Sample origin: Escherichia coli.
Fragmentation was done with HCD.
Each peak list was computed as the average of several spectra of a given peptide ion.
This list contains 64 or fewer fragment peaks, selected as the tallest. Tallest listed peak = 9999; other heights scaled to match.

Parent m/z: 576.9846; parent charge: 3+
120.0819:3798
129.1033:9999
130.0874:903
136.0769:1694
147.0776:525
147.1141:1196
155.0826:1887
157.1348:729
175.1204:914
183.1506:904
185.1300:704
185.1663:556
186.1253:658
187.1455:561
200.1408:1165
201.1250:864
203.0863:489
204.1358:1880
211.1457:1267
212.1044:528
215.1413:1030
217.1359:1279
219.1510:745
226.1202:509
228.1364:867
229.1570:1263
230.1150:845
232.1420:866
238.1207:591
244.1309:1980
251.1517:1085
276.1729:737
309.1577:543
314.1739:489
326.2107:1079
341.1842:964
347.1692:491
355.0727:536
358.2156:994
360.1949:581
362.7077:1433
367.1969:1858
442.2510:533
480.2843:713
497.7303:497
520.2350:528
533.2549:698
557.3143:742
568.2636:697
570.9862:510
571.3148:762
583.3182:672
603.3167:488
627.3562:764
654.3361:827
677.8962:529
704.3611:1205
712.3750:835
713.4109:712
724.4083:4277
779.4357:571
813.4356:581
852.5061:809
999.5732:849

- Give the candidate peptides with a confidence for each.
  KM(+43.99)ALELFKPFIYGK
Chance of being right: 99%
Not ruled out: none

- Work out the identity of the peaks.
  120.0819 F immonium | 129.1033 y1-H2O | 130.0874 y1-NH3 | 136.0769 Y immonium | 147.1141 y1 | 186.1253 y2-H2O | 204.1358 y2 | 309.1577 b5^2 | 314.1739 int(ALE) | 358.2156 int(PFI) | 362.7077 y6^2 | 367.1969 y3 | 480.2843 y4 | 570.9862 parent-H2O^3 | 571.3148 parent-NH3^3 | 627.3562 y5 | 677.8962 y11^2 | 712.3750 b6-H2O | 713.4109 y12^2 | 724.4083 y6 | 852.5061 y7 | 999.5732 y8

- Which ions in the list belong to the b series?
  b5.

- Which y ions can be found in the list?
  y1, y2, y3, y4, y5, y6, y7, y8, y11 and y12.